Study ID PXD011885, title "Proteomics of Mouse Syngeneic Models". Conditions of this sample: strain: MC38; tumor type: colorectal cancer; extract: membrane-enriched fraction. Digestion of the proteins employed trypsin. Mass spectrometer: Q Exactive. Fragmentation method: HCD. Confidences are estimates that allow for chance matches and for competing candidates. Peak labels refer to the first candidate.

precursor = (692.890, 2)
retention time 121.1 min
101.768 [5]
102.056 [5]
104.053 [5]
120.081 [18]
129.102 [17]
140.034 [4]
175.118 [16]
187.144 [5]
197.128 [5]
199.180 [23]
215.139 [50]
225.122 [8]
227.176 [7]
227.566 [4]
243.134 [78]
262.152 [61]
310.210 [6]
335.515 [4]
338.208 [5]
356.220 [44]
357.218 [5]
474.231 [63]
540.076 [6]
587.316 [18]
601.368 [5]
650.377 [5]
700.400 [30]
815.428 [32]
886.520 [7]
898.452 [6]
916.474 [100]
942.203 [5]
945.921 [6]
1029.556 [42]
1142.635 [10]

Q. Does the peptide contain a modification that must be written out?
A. The answer is no.

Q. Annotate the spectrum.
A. 102.056 a1; 175.118 y1; 199.180 int. LL-CO; 215.139 a2; 225.122 b2-H2O; 227.176 int. LL; 243.134 b2; 262.152 y2; 338.208 b3-H2O; 356.220 b3; 474.231 y4; 587.316 y5; 700.400 y6; 815.428 y7; 898.452 y8-H2O; 916.474 y8; 1029.556 y9; 1142.635 y10

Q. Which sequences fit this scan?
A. ELLITDLLPDSR (high)

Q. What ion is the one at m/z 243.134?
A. Peak at m/z 243.134, assigned b2: the first 2 residues (EL), charge 1+.

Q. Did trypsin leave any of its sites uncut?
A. It has none.